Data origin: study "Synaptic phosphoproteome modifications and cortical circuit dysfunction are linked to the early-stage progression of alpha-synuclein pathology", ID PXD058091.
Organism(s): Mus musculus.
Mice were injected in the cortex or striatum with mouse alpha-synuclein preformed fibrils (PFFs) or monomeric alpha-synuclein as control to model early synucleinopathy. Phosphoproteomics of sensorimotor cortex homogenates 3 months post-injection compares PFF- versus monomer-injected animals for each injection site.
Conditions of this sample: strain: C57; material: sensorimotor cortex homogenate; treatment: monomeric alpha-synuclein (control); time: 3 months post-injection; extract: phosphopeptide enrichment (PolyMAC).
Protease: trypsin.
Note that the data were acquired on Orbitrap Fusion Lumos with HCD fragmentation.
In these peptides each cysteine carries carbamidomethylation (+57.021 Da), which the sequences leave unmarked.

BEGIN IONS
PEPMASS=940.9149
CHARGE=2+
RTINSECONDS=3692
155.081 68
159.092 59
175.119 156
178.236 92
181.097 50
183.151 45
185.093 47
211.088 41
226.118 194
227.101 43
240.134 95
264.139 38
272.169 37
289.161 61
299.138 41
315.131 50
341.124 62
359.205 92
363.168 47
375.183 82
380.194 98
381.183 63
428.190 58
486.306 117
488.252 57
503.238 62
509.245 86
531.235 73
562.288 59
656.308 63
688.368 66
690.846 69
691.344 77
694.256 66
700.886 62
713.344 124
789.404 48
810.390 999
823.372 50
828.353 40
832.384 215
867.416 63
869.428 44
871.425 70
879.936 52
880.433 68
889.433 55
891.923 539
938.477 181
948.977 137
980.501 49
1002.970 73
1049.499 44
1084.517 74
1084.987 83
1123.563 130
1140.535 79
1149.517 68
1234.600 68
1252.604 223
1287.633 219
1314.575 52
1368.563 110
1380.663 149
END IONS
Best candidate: FS[+79.9663]WGAEGQKPGFGYGGR 0.99
Modified residues: phosphorylation on S2
Mass error: +5.8 ppm
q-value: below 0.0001
Measured neutral mass: 1879.815 Da
What each peak is:
int. PG 155.081
Imm-W 159.092
y_1 175.119
y_3 289.161
int. EGQ 315.131
y_5 509.245
b_5-98 531.235
y_11^2 562.288
y_6 656.308
y_7 713.344
y_8 810.390
precursor-98^2 891.923
y_9 938.477
y_11 1123.563
y_12-18 1234.600
y_12 1252.604
y_14 1380.663